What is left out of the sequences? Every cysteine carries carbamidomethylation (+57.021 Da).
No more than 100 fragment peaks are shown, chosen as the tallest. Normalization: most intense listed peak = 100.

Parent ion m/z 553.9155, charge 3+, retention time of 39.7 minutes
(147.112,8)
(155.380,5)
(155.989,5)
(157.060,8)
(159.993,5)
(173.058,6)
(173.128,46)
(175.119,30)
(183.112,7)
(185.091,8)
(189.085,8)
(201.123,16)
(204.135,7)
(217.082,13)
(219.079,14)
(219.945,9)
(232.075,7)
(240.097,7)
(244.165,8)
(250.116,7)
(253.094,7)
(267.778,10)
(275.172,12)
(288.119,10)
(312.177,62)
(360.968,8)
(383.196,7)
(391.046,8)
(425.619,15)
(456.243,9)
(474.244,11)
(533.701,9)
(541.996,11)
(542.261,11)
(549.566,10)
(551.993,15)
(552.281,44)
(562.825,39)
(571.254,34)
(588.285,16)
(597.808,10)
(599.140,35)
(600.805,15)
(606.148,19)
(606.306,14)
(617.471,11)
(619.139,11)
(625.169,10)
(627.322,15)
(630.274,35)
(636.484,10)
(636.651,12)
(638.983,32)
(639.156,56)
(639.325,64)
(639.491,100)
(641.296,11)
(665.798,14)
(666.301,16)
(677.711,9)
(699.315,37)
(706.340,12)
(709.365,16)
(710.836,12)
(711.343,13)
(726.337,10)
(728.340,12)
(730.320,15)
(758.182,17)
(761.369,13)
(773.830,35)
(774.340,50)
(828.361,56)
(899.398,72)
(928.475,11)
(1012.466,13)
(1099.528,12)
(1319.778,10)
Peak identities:
899.398	y8+
312.177	y2+
828.361	y7+
173.128	a2+
699.315	y6+
773.830	y14++
630.274	y11++
571.254	y5+
175.119	y1+
666.301	y12++ isotope
201.123	b2+
730.320	y13++
665.798	y12++
1012.466	y9+
1099.528	y10+
288.119	int. SEA
383.196	b4-H2O+
183.112	b2-H2O+
Putative IDs:
1. ISEACSLAQ[Deamidated]QSGDHR [98%]
Calculated mass: 1658.7318 Da
Matched intensity: 35%
Bonds covered: 12 of 14
Species: Homo sapiens
Measured neutral mass: 1658.725 Da
Order not shown by the fragments: S11-D13

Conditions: Source species: Homo sapiens. Sample conditions: strain: NB4; material: cells; medium: RPMI-1640; method: label-free nanoLC-MS/MS, Q Exactive, Top10 HCD. Enzyme: trypsin. Fragmentation mode: HCD.